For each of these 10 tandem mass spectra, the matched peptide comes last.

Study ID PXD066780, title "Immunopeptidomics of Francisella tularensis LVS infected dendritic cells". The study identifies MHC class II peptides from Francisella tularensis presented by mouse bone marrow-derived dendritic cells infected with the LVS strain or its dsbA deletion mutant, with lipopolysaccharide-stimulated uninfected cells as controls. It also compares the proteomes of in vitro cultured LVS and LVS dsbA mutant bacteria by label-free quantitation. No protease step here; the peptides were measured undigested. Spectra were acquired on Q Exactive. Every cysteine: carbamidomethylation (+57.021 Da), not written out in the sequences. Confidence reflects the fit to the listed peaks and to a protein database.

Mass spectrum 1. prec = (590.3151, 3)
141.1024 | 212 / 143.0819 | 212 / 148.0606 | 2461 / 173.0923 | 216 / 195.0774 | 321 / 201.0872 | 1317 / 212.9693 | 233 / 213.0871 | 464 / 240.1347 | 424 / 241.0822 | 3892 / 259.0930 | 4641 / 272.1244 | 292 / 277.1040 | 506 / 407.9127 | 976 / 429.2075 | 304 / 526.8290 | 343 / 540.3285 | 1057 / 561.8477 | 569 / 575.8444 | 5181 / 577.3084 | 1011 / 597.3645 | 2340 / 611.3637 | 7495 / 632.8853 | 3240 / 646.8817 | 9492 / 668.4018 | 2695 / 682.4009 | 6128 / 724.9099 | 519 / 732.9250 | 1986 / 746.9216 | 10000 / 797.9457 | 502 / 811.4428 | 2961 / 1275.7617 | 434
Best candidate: GAKRRAVATPAAAAAEEE, 0.90
Modifications: none
Elemental formula: C73H125N25O26
Residues whose order the peaks leave open: G1-A11
Peak annotations: 143.0819 (int. AA) | 148.0606 (y1) | 173.0923 (int. AT) | 201.0872 (int. AE) | 240.1347 (b3-NH3) | 259.0930 (y2-H2O) | 272.1244 (int. AAE) | 277.1040 (y2) | 540.3285 (b11²⁺) | 575.8444 (b12²⁺) | 611.3637 (b13²⁺) | 646.8817 (b14²⁺) | 682.4009 (b15²⁺) | 746.9216 (b16²⁺) | 811.4428 (b17²⁺)

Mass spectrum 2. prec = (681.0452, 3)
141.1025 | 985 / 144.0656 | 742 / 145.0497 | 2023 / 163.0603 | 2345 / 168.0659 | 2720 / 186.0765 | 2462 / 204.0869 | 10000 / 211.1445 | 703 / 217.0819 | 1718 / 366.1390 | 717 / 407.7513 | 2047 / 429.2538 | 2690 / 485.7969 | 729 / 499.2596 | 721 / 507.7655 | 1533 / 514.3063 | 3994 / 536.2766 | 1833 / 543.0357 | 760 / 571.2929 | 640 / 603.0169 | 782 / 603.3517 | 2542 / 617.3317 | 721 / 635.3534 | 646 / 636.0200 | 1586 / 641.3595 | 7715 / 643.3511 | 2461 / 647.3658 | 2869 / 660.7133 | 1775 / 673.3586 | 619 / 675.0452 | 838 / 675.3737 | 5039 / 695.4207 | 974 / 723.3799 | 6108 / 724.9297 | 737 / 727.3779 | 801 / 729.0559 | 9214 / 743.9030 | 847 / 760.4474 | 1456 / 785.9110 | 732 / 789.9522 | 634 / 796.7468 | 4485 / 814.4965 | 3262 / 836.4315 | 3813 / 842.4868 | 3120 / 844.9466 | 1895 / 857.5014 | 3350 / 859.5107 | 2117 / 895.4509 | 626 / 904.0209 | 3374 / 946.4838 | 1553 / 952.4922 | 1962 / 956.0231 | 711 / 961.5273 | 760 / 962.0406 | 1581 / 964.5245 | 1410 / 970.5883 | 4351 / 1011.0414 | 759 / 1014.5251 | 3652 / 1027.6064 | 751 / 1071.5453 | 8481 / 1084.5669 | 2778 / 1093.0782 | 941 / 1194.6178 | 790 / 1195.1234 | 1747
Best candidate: LPLRSQFKGPAPRETKDT, 0.99
Modifications: none
Elemental formula: C90H149N27O27
Residues whose order the peaks leave open: L3-Q6, P10-R13, E14-K16
Peak annotations: 211.1445 (b2) | 217.0819 (y2-H2O) | 485.7969 (b8²⁺) | 507.7655 (y9²⁺) | 514.3063 (b9²⁺) | 536.2766 (y10²⁺) | 643.3511 (y17³⁺) | 675.0452 (parent-H2O³⁺) | 675.3737 (parent-NH3³⁺) | 695.4207 (b6) | 724.9297 (b13²⁺) | 727.3779 (int. PRETKD) | 814.4965 (a7) | 842.4868 (b7) | 904.0209 (b16²⁺) | 961.5273 (b17²⁺) | 964.5245 (y17²⁺) | 970.5883 (b8) | 1014.5251 (y9) | 1027.6064 (b9) | 1071.5453 (y10)

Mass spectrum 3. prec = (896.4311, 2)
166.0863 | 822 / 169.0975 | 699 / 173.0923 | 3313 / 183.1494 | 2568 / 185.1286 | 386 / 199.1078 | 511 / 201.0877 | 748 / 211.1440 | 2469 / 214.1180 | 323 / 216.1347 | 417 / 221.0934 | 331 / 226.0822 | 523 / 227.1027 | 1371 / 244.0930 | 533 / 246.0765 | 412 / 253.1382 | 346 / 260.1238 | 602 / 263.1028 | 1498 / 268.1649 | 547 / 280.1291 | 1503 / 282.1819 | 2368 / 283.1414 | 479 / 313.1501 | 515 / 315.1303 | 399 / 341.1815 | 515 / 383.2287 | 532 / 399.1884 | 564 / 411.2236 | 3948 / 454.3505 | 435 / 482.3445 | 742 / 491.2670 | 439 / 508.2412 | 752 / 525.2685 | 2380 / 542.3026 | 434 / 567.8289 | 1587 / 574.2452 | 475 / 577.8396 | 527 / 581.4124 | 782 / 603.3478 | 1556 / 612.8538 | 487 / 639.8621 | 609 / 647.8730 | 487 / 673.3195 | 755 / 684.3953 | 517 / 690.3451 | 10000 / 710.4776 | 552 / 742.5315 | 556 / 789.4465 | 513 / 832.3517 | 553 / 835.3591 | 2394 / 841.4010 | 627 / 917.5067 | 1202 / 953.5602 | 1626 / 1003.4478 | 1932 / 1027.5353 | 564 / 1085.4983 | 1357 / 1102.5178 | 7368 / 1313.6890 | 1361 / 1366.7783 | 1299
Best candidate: SKDQDFNPAVPLAENF, 0.90
Modifications: none
Elemental formula: C80H118N20O27
Residues whose order the peaks leave open: S1-K2, D3-D5, F6-N7, P8-A9, P11-E14
Peak annotations: 166.0863 (y1) | 199.1078 (b2-NH3) | 216.1347 (b2) | 263.1028 (y2-NH3) | 268.1649 (int. PAV) | 280.1291 (y2) | 282.1819 (int. PLA) | 283.1414 (int. NPA) | 313.1501 (b3-H2O) | 315.1303 (int. AEN) | 411.2236 (int. PLAE) | 525.2685 (int. PLAEN) | 574.2452 (b5) | 673.3195 (y6-NH3) | 690.3451 (y6) | 835.3591 (b7) | 1003.4478 (b9) | 1085.4983 (b10-NH3) | 1102.5178 (b10)

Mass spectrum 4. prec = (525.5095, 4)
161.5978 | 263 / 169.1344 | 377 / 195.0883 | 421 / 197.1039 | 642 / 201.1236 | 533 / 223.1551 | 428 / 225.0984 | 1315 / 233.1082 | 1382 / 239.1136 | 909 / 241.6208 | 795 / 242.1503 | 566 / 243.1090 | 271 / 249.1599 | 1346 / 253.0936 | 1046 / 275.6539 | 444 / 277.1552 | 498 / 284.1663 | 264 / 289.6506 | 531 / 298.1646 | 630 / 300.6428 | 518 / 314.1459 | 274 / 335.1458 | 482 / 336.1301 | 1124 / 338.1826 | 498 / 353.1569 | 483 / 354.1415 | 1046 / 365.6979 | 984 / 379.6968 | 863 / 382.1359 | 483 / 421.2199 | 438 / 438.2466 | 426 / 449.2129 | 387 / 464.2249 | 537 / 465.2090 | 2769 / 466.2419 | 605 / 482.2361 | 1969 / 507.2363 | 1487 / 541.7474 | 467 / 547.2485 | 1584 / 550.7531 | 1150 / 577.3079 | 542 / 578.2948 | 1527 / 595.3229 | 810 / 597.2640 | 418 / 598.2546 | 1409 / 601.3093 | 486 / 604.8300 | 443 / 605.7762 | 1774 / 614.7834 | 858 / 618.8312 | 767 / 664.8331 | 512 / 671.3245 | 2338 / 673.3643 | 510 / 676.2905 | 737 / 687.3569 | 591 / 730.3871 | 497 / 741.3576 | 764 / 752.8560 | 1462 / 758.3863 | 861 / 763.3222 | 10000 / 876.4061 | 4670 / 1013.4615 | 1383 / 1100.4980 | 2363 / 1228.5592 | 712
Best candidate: KTHDLYIQSHISENREE, 0.99
Modifications: none
Elemental formula: C89H139N27O32
Residues whose order the peaks leave open: K1-D4, N14-E17
Peak annotations: 197.1039 (int. SH-CO) | 201.1236 (int. IS) | 225.0984 (int. SH) | 233.1082 (b4-NH3²⁺) | 239.1136 (int. TH) | 241.6208 (b4²⁺) | 242.1503 (int. IQ) | 249.1599 (int. LY-CO) | 253.0936 (int. HD) | 277.1552 (int. LY) | 289.6506 (b5-NH3²⁺) | 298.1646 (b5²⁺) | 335.1458 (int. QSH-H2O) | 336.1301 (int. THD-H2O) | 338.1826 (int. SHI) | 353.1569 (int. QSH) | 354.1415 (int. THD) | 379.6968 (b6²⁺) | 464.2249 (b4-H2O) | 465.2090 (b4-NH3) | 466.2419 (int. IQSH) | 482.2361 (b4) | 507.2363 (y8²⁺) | 541.7474 (y9-H2O²⁺) | 547.2485 (y4) | 550.7531 (y9²⁺) | 577.3079 (b5-H2O) | 578.2948 (b5-NH3) | 595.3229 (b5) | 605.7762 (y10-H2O²⁺) | 614.7834 (y10²⁺) | 671.3245 (y11²⁺) | 676.2905 (y5) | 730.3871 (a6) | 741.3576 (b6-NH3) | 752.8560 (y12²⁺) | 758.3863 (b6) | 763.3222 (y6) | 876.4061 (y7) | 1013.4615 (y8) | 1100.4980 (y9) | 1228.5592 (y10)

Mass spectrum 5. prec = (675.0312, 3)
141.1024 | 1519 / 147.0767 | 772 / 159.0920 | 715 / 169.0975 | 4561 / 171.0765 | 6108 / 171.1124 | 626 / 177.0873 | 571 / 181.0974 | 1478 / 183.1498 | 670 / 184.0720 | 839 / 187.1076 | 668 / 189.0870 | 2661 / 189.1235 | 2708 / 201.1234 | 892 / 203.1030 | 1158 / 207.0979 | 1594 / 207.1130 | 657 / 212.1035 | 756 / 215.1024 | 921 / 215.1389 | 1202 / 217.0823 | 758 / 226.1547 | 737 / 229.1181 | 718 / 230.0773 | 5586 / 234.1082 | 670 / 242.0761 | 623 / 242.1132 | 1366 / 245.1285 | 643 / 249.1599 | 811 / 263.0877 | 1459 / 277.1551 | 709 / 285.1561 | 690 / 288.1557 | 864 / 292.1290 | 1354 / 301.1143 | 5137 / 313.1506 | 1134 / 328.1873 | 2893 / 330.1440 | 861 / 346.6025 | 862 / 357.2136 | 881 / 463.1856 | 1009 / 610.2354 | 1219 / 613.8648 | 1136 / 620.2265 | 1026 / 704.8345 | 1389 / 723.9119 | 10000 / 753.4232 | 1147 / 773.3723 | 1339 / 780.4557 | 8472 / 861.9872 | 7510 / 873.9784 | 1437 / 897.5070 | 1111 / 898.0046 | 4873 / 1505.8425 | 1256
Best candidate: NDAYLGYASAVILRNRVQ, 0.90
Modifications: none
Elemental formula: C89H143N27O27
Residues whose order the peaks leave open: N1-D2, G6-Y7, A8-V17
Peak annotations: 147.0767 (y1) | 171.1124 (int. LG) | 229.1181 (y2-NH3) | 230.0773 (b2) | 249.1599 (int. YL-CO) | 277.1551 (int. YL) | 292.1290 (int. GYA) | 301.1143 (b3) | 328.1873 (y5-NH3²⁺) | 613.8648 (y11²⁺) | 723.9119 (y13²⁺) | 780.4557 (y14²⁺) | 861.9872 (y15²⁺) | 897.5070 (y16²⁺)

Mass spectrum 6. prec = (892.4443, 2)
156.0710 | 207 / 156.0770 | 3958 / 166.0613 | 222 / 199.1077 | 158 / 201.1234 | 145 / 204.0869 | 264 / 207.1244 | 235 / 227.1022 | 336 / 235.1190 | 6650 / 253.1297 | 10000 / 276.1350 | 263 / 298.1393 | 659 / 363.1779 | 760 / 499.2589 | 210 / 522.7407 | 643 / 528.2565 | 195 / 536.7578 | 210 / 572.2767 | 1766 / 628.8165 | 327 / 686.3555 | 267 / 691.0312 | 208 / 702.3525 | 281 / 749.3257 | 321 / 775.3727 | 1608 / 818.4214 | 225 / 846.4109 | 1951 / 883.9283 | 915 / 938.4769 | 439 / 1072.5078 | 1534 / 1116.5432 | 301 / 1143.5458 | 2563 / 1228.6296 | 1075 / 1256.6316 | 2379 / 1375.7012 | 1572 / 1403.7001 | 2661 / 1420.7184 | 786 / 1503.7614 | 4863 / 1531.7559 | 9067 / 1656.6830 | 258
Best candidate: VGGERFEAPEALFQPH, 0.99
Modifications: none
Elemental formula: C81H118N22O24
Residues whose order the peaks leave open: V1-R5, F6-E7, P9-E10
Peak annotations: 156.0770 (y1) | 199.1077 (int. PE-CO) | 227.1022 (int. PE) | 235.1190 (y2-H2O) | 253.1297 (y2) | 276.1350 (int. FQ) | 298.1393 (int. EAP) | 363.1779 (y3-H2O) | 499.2589 (b5) | 528.2565 (y4) | 536.7578 (b10²⁺) | 572.2767 (b11²⁺) | 628.8165 (b12²⁺) | 686.3555 (int. PEALFQ) | 702.3525 (b13²⁺) | 775.3727 (b7) | 818.4214 (a8) | 846.4109 (b8) | 883.9283 (parent-NH3²⁺) | 938.4769 (y8) | 1072.5078 (b10) | 1143.5458 (b11) | 1228.6296 (a12) | 1256.6316 (b12) | 1375.7012 (a13) | 1403.7001 (b13) | 1503.7614 (a14) | 1531.7559 (b14)

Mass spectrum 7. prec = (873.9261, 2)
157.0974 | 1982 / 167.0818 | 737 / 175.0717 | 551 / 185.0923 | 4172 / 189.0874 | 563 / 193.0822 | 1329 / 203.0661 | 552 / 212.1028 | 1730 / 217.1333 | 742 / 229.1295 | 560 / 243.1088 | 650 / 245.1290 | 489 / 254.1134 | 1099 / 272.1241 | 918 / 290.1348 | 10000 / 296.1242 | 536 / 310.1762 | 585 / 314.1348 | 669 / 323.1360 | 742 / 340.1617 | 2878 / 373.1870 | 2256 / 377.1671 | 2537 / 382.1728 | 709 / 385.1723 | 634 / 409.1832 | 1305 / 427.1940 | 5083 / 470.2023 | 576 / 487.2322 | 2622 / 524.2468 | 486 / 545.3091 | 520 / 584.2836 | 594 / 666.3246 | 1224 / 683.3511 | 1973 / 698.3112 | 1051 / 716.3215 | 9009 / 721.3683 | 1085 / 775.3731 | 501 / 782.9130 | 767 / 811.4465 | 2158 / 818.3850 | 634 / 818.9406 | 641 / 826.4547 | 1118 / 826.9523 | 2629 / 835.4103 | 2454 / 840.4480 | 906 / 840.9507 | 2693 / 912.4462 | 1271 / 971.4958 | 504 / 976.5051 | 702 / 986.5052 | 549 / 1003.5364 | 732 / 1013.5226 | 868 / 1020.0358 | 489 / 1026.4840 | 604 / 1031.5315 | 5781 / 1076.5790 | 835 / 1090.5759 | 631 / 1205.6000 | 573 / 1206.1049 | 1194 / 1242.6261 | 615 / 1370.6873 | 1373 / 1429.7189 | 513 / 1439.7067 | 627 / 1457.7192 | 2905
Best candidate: GYKPFQNPVPNQSPSS, 0.90
Modifications: none
Elemental formula: C78H115N21O25
Residues whose order the peaks leave open: G1-Q6, P8-V9, P10-N11
Peak annotations: 157.0974 (int. SP-CO) | 167.0818 (int. SP-H2O) | 175.0717 (y2-H2O) | 185.0923 (int. SP) | 193.0822 (y2) | 212.1028 (int. NP) | 217.1333 (int. PF-CO) | 243.1088 (int. QN) | 245.1290 (int. PF) | 272.1241 (y3-H2O) | 290.1348 (y3) | 340.1617 (int. QNP) | 373.1870 (int. PFQ) | 377.1671 (y4) | 427.1940 (int. PNQS) | 487.2322 (int. PFQN) | 524.2468 (int. PNQSP) | 584.2836 (int. PFQNP) | 683.3511 (int. PFQNPV) | 698.3112 (y7-H2O) | 716.3215 (y7) | 721.3683 (b6) | 818.3850 (b7-NH3) | 835.4103 (b7) | 912.4462 (y9) | 1003.5364 (a9) | 1013.5226 (b9-H2O) | 1026.4840 (y10) | 1031.5315 (b9) | 1242.6261 (b11) | 1370.6873 (b12) | 1429.7189 (a13) | 1439.7067 (b13-H2O) | 1457.7192 (b13)

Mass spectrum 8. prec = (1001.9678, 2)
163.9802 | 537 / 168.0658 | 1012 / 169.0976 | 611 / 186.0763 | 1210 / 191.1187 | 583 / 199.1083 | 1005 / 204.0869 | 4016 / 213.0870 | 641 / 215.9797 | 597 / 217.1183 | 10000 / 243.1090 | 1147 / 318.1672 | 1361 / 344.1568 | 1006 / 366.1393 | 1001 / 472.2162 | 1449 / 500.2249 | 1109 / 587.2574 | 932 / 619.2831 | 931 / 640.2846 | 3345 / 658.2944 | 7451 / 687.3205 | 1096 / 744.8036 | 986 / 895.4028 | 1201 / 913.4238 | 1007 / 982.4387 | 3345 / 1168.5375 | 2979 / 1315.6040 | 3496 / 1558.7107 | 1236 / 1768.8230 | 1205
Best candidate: FGTGHSAPSASPAFGANQTPT, 0.90
Modifications: none
Elemental formula: C87H127N25O30
Residues whose order the peaks leave open: F1-H5, P8-A10, S11-A13, G15-Q18, P20-T21
Peak annotations: 169.0976 (int. AP) | 199.1083 (y2-H2O) | 217.1183 (y2) | 243.1090 (int. NQ) | 318.1672 (y3) | 344.1568 (int. NQT) | 500.2249 (b5) | 587.2574 (b6) | 640.2846 (b7-H2O) | 658.2944 (b7) | 895.4028 (b10-H2O) | 913.4238 (b10) | 982.4387 (b11-H2O) | 1168.5375 (b13) | 1315.6040 (b14)

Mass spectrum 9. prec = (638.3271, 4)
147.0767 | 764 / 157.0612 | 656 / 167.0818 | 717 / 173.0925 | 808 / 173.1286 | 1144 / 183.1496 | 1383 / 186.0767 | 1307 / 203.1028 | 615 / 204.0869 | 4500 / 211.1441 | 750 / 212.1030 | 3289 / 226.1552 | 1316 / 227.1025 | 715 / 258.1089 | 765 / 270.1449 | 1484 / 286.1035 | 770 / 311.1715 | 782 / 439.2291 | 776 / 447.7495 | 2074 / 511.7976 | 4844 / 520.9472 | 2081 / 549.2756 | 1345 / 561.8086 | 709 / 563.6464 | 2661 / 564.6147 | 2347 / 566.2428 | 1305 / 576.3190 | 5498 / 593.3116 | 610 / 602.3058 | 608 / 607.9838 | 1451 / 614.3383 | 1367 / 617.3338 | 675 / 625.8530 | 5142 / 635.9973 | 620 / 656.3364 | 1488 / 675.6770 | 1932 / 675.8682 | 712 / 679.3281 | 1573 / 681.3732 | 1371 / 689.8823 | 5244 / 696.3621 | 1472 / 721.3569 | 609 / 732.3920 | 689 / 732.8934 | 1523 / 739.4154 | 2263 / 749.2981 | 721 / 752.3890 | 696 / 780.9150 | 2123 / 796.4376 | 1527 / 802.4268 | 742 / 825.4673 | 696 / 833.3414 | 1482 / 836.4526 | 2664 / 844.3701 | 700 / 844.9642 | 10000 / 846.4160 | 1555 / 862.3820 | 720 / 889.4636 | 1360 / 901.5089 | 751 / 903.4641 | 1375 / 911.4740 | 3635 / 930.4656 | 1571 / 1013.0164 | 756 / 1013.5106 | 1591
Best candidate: SSESTEQLPNVQVEGPTPNRPRK, 0.90
Modifications: none
Elemental formula: C106H176N34O39
Residues whose order the peaks leave open: S1-Q7, G15-K23
Peak annotations: 147.0767 (a2) | 157.0612 (b2-H2O) | 183.1496 (int. LP-CO) | 211.1441 (int. LP) | 212.1030 (int. PN) | 258.1089 (int. EQ) | 286.1035 (b3-H2O) | 311.1715 (int. PNV) | 439.2291 (int. PNVQ) | 511.7976 (y9²⁺) | 563.6464 (y15³⁺) | 576.3190 (y10²⁺) | 617.3338 (y11-NH3²⁺) | 625.8530 (y11²⁺) | 681.3732 (y12-NH3²⁺) | 689.8823 (y12²⁺) | 739.4154 (y13²⁺) | 749.2981 (b7) | 796.4376 (y14²⁺) | 836.4526 (y15-NH3²⁺) | 844.3701 (b8-H2O) | 844.9642 (y15²⁺) | 862.3820 (b8) | 901.5089 (y16²⁺)

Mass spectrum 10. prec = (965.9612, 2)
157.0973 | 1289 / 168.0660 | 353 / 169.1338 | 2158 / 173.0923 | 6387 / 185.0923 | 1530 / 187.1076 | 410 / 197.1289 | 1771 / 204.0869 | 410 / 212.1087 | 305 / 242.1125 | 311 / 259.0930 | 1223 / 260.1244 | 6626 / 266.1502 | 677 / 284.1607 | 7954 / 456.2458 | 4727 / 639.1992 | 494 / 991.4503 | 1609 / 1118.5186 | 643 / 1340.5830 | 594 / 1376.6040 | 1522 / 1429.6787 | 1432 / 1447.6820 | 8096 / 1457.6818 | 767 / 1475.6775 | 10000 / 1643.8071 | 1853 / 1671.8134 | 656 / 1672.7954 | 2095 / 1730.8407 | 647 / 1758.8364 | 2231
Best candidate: EEVGEYRQPSGGSVPVSPG, 0.90
Modifications: none
Elemental formula: C82H127N23O31
Residues whose order the peaks leave open: V3-Q8, P9-S13, P15-V16, P18-G19
Peak annotations: 157.0973 (int. VG) | 169.1338 (int. VP-CO) | 173.0923 (y2) | 185.0923 (int. PS) | 187.1076 (int. SV) | 197.1289 (int. VP) | 242.1125 (y3-H2O) | 259.0930 (b2) | 260.1244 (y3) | 266.1502 (int. SVP-H2O) | 284.1607 (int. SVP) | 456.2458 (y5) | 991.4503 (b8) | 1376.6040 (b13) | 1447.6820 (a14) | 1475.6775 (b14) | 1643.8071 (a16) | 1671.8134 (b16) | 1730.8407 (a17) | 1758.8364 (b17)